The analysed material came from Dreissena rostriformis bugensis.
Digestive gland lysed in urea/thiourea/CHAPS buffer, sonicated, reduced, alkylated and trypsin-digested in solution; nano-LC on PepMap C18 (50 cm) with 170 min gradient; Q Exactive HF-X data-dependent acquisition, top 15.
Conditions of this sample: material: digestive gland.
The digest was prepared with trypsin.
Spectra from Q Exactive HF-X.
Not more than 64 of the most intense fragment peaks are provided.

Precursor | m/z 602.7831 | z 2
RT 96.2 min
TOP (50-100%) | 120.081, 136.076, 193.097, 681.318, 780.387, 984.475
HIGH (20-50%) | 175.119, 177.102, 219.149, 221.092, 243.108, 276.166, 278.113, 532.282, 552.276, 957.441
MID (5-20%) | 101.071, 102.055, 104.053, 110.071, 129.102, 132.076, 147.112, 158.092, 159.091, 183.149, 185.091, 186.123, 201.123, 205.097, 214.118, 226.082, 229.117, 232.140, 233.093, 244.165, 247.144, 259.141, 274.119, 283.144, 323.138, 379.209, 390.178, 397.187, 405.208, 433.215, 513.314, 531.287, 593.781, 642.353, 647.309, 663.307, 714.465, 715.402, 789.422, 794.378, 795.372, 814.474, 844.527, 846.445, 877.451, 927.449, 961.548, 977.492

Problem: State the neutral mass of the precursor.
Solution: Take the m/z, subtract 1.00728, multiply what remains by 2, and you get 1203.552 Da.

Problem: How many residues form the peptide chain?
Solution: The peptide has 10 residues.

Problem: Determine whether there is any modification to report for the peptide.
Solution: Modifications to report: none.

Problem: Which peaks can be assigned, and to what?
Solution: 175.119 -> y1+ | 276.166 -> y2+ | 405.208 -> y3+ | 552.276 -> y4+ | 681.318 -> y5+ | 780.387 -> y6+ | 927.449 -> y7+ | 984.475 -> y8+ | 221.092 -> b2+ | 278.113 -> b3+ | 158.092 -> y1-NH3+ | 259.141 -> y2-NH3+ | 663.307 -> y5-H2O+ | 193.097 -> a2+ | 593.781 -> precursor-H2O++ | 177.102 -> int. GF-CO | 201.123 -> int. VE-CO | 205.097 -> int. GF | 219.149 -> int. FV-CO | 229.117 -> int. VE | 247.144 -> int. FV | 102.055 -> imm(E) | 120.081 -> imm(F) | 136.076 -> imm(Y)

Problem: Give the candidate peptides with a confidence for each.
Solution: GYGFVEFETR
P(correct): 99%
Other contenders: none found

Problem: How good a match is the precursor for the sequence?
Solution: Using the theoretical m/z of 602.7853, one obtains an error of -3.6 ppm.